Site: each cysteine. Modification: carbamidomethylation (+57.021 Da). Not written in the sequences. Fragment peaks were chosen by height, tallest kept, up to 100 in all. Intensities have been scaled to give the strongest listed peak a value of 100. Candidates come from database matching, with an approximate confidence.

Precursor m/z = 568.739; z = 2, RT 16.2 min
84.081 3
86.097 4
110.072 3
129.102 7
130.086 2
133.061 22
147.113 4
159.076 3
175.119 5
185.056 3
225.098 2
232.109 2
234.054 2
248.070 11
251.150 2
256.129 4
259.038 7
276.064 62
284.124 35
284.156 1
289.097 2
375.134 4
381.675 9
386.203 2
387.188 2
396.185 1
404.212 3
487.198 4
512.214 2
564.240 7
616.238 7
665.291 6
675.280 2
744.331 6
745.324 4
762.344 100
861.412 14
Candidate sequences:
- DCVPTCQEK (firm, 99%)
Mods: only the fixed ones; Theoretical neutral mass: 1135.4638 Da; Explained intensity: 72%; Source protein: Uncharacterized protein (A0A7M7GE11); Residues: 76-84; Species: Nasonia vitripennis; Residues whose order the peaks leave open: D1-C2, Q7-E8
Explained peaks:
imm K-NH3: 84.081
y1-H2O: 129.102
y1-NH3: 130.086
y1: 147.113
a2: 248.070
b2: 276.064
CQ internal: 289.097
b3: 375.134
y6^2: 381.675
y3-H2O: 386.203
y3-NH3: 387.188
y3: 404.212
PTCQ internal: 487.198
y4: 564.240
PTCQE internal: 616.238
y5: 665.291
y6-H2O: 744.331
y6-NH3: 745.324
y6: 762.344
y7: 861.412

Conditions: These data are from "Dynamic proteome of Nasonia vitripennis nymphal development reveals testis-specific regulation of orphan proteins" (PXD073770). Species sampled: Nasonia vitripennis. Digested with trypsin. Instrument = Q Exactive HF.